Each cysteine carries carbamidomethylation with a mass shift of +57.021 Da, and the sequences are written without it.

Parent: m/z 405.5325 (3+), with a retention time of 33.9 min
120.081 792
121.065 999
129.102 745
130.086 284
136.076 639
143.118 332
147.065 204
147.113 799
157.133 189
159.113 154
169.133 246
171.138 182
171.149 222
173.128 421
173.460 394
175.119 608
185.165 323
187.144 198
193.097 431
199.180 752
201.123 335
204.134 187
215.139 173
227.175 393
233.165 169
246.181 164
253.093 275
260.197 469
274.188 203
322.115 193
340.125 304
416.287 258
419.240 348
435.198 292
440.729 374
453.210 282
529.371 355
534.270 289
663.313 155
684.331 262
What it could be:
#1 DHSLVEEMVR | 99%
Matched intensity: 18%
Cleavages seen: 7 of 9
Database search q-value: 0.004
Observed mass: 1213.576 Da
Residues the ladder does not order: D1-H2, E7-M8
Peak identities:
- y1, 175.119
- b3, 340.125
- b4-H2O, 435.198
- y4, 534.270
- b4, 453.210
- b2, 253.093
- y2, 274.188
- b3-H2O, 322.115
- y5, 663.313

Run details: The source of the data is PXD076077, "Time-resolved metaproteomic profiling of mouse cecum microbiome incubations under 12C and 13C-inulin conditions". The digest was prepared with trypsin. Instrument used: Orbitrap Fusion. Fragmentation used: HCD.